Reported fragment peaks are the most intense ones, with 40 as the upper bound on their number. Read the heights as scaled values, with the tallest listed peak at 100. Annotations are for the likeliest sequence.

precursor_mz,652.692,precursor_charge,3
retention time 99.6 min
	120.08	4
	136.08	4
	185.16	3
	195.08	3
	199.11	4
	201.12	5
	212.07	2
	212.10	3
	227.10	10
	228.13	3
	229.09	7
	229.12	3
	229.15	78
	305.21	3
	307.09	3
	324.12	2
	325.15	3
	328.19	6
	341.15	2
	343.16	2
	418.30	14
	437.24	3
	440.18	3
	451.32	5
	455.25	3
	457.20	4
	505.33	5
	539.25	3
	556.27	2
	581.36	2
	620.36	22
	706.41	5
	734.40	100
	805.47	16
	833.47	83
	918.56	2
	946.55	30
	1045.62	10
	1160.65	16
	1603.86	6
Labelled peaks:
  229.15 y2 +PL
  455.25 y4 +PE
  418.30 b1 +(tmtpro)-I
  505.33 b2 +S
  620.36 b3 +D
  734.40 b4 +N
  833.47 b5 +V
  946.55 b6 +L
  1045.62 b7 +V
  1160.65 b8 +D
  437.24 y4-H2O
  706.41 a4
  805.47 a5
  918.56 a6
  199.11 int. PE-CO
  201.12 int. DI-CO
  212.10 int. NP
  227.10 int. PE
  228.13 int. IN
  229.09 int. NN
  229.12 int. DI
  328.19 int. LVD
  341.15 int. NPE
  343.16 int. DIN
  457.20 int. DINN
  305.21 whole tag
Candidate sequences:
1) (tmtpro)-ISDNVLVDINNPEPL (almost certain, 99%)
Monoisotopic mass: 1955.0536 Da; Explained intensity: 91%; Backbone bonds with an ion: 10 of 14; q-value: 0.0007; Observed mass: 1955.054 Da; Cleavage: one end was not made by the enzyme; Order not shown by the fragments: I9-N11, P12-E13, P14-L15

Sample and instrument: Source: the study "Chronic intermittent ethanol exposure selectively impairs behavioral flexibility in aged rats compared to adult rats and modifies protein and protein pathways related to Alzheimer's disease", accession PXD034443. Organism of origin: Rattus norvegicus. Conditions of this sample: material: hippocampus; time: aged (70 weeks old at start); tmt mix: ethanol gavage and water gavage rats; fraction: 18. Digestion protease: trypsin. Instrument: Q Exactive HF.